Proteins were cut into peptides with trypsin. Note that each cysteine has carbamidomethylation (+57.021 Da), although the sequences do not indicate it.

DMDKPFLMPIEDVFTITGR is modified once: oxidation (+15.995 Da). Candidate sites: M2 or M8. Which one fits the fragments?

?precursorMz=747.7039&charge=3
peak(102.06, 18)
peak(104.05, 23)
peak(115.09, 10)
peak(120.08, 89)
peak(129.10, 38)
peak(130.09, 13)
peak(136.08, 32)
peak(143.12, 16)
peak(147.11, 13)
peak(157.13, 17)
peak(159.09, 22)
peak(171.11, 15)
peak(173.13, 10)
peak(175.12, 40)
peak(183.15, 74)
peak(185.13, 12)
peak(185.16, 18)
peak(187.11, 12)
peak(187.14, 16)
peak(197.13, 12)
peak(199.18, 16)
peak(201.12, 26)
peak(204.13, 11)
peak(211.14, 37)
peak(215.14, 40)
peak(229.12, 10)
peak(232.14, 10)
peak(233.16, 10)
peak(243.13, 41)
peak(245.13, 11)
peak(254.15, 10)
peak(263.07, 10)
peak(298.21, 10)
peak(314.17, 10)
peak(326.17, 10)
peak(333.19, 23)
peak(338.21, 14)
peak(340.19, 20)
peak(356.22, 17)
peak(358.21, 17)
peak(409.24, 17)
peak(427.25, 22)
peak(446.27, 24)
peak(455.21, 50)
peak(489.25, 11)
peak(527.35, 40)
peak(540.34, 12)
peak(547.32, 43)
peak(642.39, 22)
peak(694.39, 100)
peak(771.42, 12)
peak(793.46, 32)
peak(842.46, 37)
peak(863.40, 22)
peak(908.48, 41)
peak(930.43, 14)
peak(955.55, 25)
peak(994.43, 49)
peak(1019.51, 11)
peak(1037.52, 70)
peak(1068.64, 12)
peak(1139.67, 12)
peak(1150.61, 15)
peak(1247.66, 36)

The observation of b2 at 263.07 and b7 at 863.40 is consistent with M2 and inconsistent with M8. Answer: M2 (DM(ox)DKPFLMPIEDVFTITGR).

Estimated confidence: very high, 99%
Peak annotations:
- y1, 175.12
- y2, 232.14
- y3, 333.19
- y4, 446.27
- y5, 547.32
- y6, 694.39
- y7, 793.46
- y8, 908.48
- y9, 1037.52
- y10, 1150.61
- y11, 1247.66
- b2, 263.07
- b7, 863.40
- b8, 994.43
- y9-H2O, 1019.51
- b8-CH4SO, 930.43
- internal-PI-CO, 183.15
- internal-TI-CO, 187.14
- internal-TI-H2O, 197.13
- internal-PI, 211.14
- internal-TI, 215.14
- internal-IE, 243.13
- internal-PF, 245.13
- internal-PIE, 340.19
- internal-PFL, 358.21
- internal-PIED, 455.21
- internal-PFLM, 489.25
- imm E, 102.06
- imm M, 104.05
- imm F, 120.08